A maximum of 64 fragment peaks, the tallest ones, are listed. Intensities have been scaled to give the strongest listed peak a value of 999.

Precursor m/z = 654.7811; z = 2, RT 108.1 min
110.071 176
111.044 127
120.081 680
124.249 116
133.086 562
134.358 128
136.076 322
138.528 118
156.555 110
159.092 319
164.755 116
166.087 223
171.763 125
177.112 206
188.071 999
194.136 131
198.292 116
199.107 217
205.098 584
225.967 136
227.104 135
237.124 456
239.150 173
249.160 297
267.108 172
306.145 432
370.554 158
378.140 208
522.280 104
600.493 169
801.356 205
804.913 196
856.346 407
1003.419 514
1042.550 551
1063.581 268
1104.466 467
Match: HEEPESFFTW
Assignment confidence: 90%
Mods: none; Elemental formula: C62H77N13O19; Precursor error: +1.4 ppm; Matched intensity: 38%; Bond coverage: 4 of 9; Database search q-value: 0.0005; Measured neutral mass: 1307.548 Da; Residues whose order the peaks leave open: H1-E2, E3-F7
Peak annotations: 110.071 is imm(H), 120.081 is imm(F), 159.092 is imm(W), 205.098 is y1, 267.108 is b2, 306.145 is y2, 378.140 is b3-18, 856.346 is b7, 1003.419 is b8, 1104.466 is b9

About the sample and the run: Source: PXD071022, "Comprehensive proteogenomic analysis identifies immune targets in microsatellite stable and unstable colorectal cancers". Source species: Homo sapiens. Experimental condition: material: primary tumor tissue (sigmoid colon); clinical group: colon adenocarcinoma; extract: HLA class I peptides (W6/32 immunoprecipitation). Proteolytic digestion was not part of the sample preparation. Instrument used: Orbitrap Ascend.